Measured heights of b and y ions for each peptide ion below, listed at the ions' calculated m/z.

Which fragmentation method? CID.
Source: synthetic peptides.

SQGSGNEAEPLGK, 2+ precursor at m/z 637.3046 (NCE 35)
414.271  100.0 (y4)
1058.511  71.5 (y11)
860.338  34.0 (b9)
614.351  21.6 (y6)
914.458  17.7 (y9)
216.098  14.5 (b2)
543.314  14.2 (y5)
1001.490  11.5 (y10)
743.393  10.2 (y7)
1070.475  9.4 (b11)
857.436  7.0 (y8)
204.134  6.8 (y2)
529.759  6.5 (y11^2)
593.789  4.1 (y12^2)
731.295  3.8 (b8)
660.258  3.8 (b7)
273.119  3.7 (b3)
360.151  2.6 (b4)
1127.496  2.5 (b12)
531.216  2.4 (b6)
317.218  2.2 (y3)
417.173  0.9 (b5)
957.391  0.6 (b10)
501.249  0.4 (y10^2)
457.733  0.2 (y9^2)
372.200  0.1 (y7^2)
429.222  0.1 (y8^2)
1186.570  0.1 (y12)

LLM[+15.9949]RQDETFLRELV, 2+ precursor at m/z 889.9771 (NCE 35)
1006.557  100.0 (y8)
773.397  74.8 (b6)
774.896  34.5 (b12^2)
831.438  31.2 (b13^2)
710.374  29.2 (b11^2)
877.514  20.8 (y7)
776.466  11.6 (y6)
902.440  10.4 (b7)
703.375  8.3 (y11^2)
1249.642  7.2 (y10)
1263.640  6.3 (b10)
658.370  6.3 (b5)
516.314  5.4 (y4)
629.398  5.0 (y5)
833.435  4.3 (y13^2)
1121.584  4.2 (y9)
1150.556  4.1 (b9)
530.312  3.4 (b4)
625.325  3.2 (y10^2)
1003.488  2.5 (b8)
374.211  1.9 (b3)
502.247  1.4 (b8^2)
1419.741  0.6 (b11)
439.261  0.3 (y7^2)
1405.743  0.3 (y11)

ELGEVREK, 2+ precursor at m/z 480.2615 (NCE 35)
813.410  100.0 (b7)
415.740  67.4 (y7^2)
660.367  63.8 (y5)
429.198  57.9 (b4)
830.473  55.9 (y7)
432.257  50.3 (y3)
147.113  35.7 (y1)
528.266  34.3 (b5)
531.325  27.7 (y4)
359.198  26.8 (y6^2)
717.389  26.6 (y6)
276.155  25.6 (y2)
684.367  25.0 (b6)
300.155  20.8 (b3)
407.209  18.7 (b7^2)
243.134  13.1 (b2)
330.687  10.1 (y5^2)
266.166  5.6 (y4^2)